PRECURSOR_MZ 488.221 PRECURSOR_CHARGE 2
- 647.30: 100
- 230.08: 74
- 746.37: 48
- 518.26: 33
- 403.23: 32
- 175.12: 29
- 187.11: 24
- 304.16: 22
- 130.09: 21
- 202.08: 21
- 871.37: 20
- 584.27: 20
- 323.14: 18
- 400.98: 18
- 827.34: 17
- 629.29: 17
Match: NDVEDVER
Assignment confidence: almost certain
Modifications: none | Monoisotopic mass: 974.4305 Da | Share of listed intensity explained: 73% | Bonds covered: 6 of 7 | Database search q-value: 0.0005 | Species: Aspergillus oryzae | Observed mass: 974.427 Da
What each peak is:
175.12,y1
202.08,a2
230.08,b2
304.16,y2
403.23,y3
518.26,y4
629.29,y5-H2O
647.30,y5
746.37,y6

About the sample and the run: Species in the dataset: Lathyrus oleraceus and Aspergillus oryzae RIB40. Conditions of this sample: material: aqueous extract of colonized pea; time: 7 days; medium: whole yellow pea (solid-state fermentation). The protein sample was treated with trypsin for digestion. Mass spectrometer used: Orbitrap Exploris 480.